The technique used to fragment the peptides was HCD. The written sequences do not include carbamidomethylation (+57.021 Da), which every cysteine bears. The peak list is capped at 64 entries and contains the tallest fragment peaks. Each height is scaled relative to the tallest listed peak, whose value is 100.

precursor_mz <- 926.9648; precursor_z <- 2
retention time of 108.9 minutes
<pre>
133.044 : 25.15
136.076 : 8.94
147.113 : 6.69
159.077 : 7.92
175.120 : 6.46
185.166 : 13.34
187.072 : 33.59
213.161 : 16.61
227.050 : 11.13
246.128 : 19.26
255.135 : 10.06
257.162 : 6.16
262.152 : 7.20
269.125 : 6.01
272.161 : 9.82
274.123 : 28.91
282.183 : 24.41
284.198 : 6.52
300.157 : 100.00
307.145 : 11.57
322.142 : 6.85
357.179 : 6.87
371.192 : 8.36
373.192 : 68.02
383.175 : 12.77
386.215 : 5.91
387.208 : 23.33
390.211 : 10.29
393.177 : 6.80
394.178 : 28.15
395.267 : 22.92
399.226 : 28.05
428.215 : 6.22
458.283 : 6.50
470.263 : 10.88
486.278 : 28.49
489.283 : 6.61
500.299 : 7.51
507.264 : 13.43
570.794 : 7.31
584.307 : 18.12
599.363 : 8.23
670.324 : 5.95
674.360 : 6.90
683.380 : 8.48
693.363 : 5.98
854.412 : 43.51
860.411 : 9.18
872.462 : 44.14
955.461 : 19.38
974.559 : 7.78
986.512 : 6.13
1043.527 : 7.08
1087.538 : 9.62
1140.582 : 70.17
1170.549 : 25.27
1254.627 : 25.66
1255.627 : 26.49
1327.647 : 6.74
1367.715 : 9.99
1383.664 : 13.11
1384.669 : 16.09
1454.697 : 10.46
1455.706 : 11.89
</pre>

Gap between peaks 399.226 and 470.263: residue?
Gap: 71.037 | Match: alanine (A) | Residue mass: 71.037

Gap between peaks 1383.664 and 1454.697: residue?
Delta = 71.033; match: alanine (A) (residue mass 71.037).

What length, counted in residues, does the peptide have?
18 residues in total.

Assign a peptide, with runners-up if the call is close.
DALVAGGVSQTPSYLSCK
ID confidence: very high, 99%

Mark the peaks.
imm(C(cam)) at 133.044, imm(Y) at 136.076, y1 at 147.113, a2 at 159.077, b2 at 187.072, a3 at 272.161, internal-ALV at 284.198, b3 at 300.157, y2 at 307.145, y3 at 394.178, b4 at 399.226, b5 at 470.263, y4 at 507.264, b7 at 584.307, y5 at 670.324, b8 at 683.380, y7 at 854.412, y8 at 955.461, y10 at 1170.549, y13 at 1383.664, y13 M+1 at 1384.669, y14 at 1454.697, y14 M+1 at 1455.706

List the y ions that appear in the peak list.
y1, y2, y3, y4, y5, y7, y8, y10, y13 and y14.

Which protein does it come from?
Betaine--homocysteine S-methyltransferase 1 (BHMT, Q93088), residues 115 to 132.

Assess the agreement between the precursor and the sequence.
m/z calculated: 926.9591. Resulting error: +6.1 ppm.

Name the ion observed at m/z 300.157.
Peak m/z 300.157 -> b3: the first 3 residues (DAL), charge 1+.